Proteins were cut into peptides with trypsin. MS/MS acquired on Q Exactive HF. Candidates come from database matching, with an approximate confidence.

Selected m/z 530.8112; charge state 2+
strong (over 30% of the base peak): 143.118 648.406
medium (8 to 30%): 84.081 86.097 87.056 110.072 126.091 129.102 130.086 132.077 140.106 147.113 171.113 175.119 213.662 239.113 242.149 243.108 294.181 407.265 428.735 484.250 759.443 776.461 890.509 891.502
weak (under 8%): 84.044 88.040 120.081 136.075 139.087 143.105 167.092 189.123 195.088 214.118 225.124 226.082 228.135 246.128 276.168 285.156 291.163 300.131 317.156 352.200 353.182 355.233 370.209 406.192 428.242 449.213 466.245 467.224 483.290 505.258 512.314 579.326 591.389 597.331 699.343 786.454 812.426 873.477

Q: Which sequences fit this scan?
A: AVNQGK[Propionyl]IFK, probability 90%

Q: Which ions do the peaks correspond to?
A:
| m/z | ion |
|---|---|
| 84.044 | Q-NH3 immonium |
| 84.081 | K-NH3 immonium |
| 86.097 | L/I immonium |
| 87.056 | N immonium |
| 120.081 | F immonium |
| 129.102 | y(1)-H2O |
| 130.086 | y(1)-NH3 |
| 143.118 | a(2) |
| 147.113 | y(1) |
| 171.113 | b(2) |
| 214.118 | int. VN |
| 242.149 | int. GK[Propionyl] |
| 243.108 | int. NQ |
| 276.168 | y(2)-H2O |
| 285.156 | b(3) |
| 294.181 | y(2) |
| 300.131 | int. NQG |
| 355.233 | int. GK[Propionyl]I |
| 370.209 | int. QGK[Propionyl] |
| 407.265 | y(3) |
| 483.290 | int. QGK[Propionyl]I |
| 484.250 | int. NQGK[Propionyl] |
| 591.389 | y(4) |
| 648.406 | y(5) |
| 759.443 | y(6)-NH3 |
| 776.461 | y(6) |
| 873.477 | y(7)-NH3 |
| 890.509 | y(7) |